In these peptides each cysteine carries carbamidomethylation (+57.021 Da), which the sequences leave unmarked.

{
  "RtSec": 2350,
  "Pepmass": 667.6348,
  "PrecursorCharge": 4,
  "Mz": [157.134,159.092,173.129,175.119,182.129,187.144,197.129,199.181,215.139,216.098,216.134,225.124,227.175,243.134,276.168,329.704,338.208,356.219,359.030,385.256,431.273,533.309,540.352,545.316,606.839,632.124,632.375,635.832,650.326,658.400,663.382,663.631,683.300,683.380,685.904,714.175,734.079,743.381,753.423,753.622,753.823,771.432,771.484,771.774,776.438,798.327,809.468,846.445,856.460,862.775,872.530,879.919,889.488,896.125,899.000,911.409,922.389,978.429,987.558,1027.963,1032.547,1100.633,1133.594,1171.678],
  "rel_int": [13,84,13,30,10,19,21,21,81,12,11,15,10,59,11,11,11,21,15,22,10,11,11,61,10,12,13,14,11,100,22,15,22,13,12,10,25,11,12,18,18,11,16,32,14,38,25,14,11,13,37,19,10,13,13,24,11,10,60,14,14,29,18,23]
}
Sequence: ELIIGDRQTGKTALAIDTIINQKR (confidence 0.90)
Calculated mass: 2666.5079 Da
Precursor error: +0.8 ppm
Matched intensity: 47%
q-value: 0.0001
Observed mass: 2666.510 Da
Assigned peaks: 175.119 [y(1)]; 199.181 [int. LI-28]; 215.139 [a(2)]; 225.124 [b(2)-18]; 227.175 [int. LI]; 243.134 [b(2)]; 329.704 [y(5)^2]; 338.208 [b(3)-18]; 356.219 [b(3)]; 431.273 [y(3)]; 545.316 [y(4)]; 658.400 [y(5)]; 663.382 [p-17^4]; 663.631 [p-17^4 13C]; 683.380 [b(13)-18^2]; 771.484 [y(6)]; 872.530 [y(7)]; 889.488 [b(17)-18^2]; 987.558 [y(8)]; 1100.633 [y(9)]; 1171.678 [y(10)]

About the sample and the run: The biological material was derived from Drosophila melanogaster. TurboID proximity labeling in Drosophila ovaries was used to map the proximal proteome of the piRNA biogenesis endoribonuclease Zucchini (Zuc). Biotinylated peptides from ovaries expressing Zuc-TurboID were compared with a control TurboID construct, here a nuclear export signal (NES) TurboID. Recorded for this sample: material: ovary; genotype: transgenic Zucchini-TurboID; treatment: bait: Zucchini-TurboID; extract: streptavidin-enriched biotinylated peptides. The proteins were cleaved with trypsin. Spectra were recorded on Orbitrap Eclipse using HCD fragmentation.